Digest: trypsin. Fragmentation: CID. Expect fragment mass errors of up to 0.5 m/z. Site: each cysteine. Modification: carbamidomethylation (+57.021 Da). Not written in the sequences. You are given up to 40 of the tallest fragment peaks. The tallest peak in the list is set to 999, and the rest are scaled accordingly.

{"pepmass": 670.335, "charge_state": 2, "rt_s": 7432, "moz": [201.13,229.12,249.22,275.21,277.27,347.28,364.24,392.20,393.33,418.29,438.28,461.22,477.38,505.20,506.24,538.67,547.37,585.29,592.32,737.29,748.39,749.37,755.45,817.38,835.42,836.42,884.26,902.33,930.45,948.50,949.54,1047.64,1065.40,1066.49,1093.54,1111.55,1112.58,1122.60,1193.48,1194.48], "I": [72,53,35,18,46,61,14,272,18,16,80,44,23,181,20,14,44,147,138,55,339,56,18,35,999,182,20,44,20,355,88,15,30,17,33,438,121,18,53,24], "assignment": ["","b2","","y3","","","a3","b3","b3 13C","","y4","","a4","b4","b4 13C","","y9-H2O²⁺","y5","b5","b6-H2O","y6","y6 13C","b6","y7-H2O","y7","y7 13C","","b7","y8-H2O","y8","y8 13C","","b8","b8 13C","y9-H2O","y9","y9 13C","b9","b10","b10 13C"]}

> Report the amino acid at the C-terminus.
Residue: lysine (K).

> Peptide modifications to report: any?
None to report.

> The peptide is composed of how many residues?
Length: 11 residues.

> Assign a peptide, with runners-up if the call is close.
DIYLSYFYGAK
How sure: 99%

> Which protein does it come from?
Energy-dependent translational throttle protein EttA (ettA, A0A1Z3NA05, Bdellovibrio bacteriovorus), residues 25 to 35.

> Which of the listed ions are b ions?
b2, b3, b4, b5, b6, b7, b8, b9 and b10.

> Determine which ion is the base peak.
The ion observed at m/z 835.42 is y7. It represents the last 7 residues (SYFYGAK), charge 1+.